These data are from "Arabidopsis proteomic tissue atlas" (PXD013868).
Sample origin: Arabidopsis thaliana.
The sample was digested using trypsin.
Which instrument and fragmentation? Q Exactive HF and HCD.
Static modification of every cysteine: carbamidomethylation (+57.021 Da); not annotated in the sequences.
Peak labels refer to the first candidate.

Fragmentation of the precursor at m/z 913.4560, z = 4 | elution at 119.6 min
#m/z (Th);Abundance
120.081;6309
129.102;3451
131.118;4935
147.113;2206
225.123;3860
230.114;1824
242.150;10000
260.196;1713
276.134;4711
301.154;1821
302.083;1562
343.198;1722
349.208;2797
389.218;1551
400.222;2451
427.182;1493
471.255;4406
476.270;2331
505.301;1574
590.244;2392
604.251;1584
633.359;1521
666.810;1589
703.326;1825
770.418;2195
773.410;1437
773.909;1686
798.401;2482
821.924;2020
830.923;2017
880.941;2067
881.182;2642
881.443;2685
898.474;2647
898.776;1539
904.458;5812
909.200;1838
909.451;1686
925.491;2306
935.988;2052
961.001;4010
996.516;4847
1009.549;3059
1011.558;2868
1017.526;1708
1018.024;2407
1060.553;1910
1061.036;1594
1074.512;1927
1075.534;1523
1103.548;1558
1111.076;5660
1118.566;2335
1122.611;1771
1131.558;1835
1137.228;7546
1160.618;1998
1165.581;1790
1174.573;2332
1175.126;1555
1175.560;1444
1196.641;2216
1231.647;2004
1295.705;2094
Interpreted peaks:
147.113	y1 +K
349.208	y3 +TT
505.301	y5 +GV
633.359	y6 +Q
770.418	y7 +H
898.474	y8 +Q
1011.558	y9 +L
821.924	y14(2+)
935.988	y16(2+) +DL
1103.548	y28(3+)
1137.228	y29(3+) +T
242.150	b2 +IQ
343.198	b3 +T
129.102	y1-H2O
881.443	y8-NH3
225.123	b2-NH3
909.200	prec-NH3(4+)
120.081	imm F
909.451	prec-NH3(4+) 13C
Proposed sequence: IQTCDNILHQVDETLDLFNELQLQHQGVTTK, high
Calculated monoisotopic mass: 3649.8046 Da
Mass error: -2.7 ppm
Share of listed intensity explained: 36%
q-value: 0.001
Observed mass: 3649.795 Da
Order taken from the database: I1-Q2, C4-L15, D16-L17, F18-Q22, G27-V28
Apparently also in the isolation window: DKGVAPTEFEEQVTQALFDLENTNQELKSELK [z=4] - y2 260.196, b3 301.154, b4 400.222, b5 471.255, y4 476.270, b8 798.401, b10 1074.512